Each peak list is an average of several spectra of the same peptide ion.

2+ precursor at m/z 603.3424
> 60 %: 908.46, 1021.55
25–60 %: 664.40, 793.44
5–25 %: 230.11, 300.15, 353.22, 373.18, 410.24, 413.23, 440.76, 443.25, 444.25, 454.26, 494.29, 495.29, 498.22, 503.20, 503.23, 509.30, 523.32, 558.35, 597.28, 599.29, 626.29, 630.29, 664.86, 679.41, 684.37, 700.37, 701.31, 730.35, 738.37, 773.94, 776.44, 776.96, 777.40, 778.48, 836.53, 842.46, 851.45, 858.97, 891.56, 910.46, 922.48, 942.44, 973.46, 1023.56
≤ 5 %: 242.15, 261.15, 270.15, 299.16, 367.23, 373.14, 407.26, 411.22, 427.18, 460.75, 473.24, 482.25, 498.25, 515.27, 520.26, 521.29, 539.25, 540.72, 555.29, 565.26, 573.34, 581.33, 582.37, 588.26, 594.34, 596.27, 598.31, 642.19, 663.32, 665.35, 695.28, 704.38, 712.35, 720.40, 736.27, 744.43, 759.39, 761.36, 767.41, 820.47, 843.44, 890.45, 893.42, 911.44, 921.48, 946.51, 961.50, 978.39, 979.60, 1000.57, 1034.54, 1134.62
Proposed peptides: {"AILDEGISLFK": "very high"}
Calculated monoisotopic mass: 1204.6703 Da
Share of listed intensity explained: 36%
Bond coverage: 8 of 10
Order not shown by the fragments: L9-K11
Peak annotations:
908.46 → y8
1021.55 → y9
664.40 → y6
793.44 → y7
599.29 → b6
494.29 → y4
300.15 → int. EGI
407.26 → y3
1134.62 → y10
890.45 → y8-18

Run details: The sample was obtained from Zea mays. Fragmentation method: CID.